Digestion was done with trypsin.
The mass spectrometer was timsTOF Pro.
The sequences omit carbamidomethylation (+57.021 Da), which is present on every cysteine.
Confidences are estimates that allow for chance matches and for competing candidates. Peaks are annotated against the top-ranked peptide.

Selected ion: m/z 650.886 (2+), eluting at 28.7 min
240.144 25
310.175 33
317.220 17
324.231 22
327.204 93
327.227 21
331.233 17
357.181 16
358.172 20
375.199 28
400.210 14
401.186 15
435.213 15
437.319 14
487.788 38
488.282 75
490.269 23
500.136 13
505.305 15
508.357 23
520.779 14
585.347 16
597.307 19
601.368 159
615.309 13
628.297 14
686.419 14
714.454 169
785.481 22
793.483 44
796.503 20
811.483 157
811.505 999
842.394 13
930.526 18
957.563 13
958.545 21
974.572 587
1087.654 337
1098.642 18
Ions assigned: 375.199 = y3+ +AER, 488.282 = y4+ +L, 601.368 = y5+ +L, 714.454 = y6+ +L, 811.505 = y7+ +P, 974.572 = y8+ +Y, 487.788 = y8++, 1087.654 = y9+ +I, 327.204 = b3+ +NVI, 490.269 = b4+ +Y, 358.172 = y3-NH3+, 585.347 = y10-NH3++, 310.175 = b3-NH3+, 324.231 = internal PLL
Candidates, best first:
- NVIYPLLLAER	almost certain, 99%
Modified residues: none | Molecular formula: C61H101N15O16 | Calculated monoisotopic mass: 1299.7551 Da | Share of listed intensity explained: 81% | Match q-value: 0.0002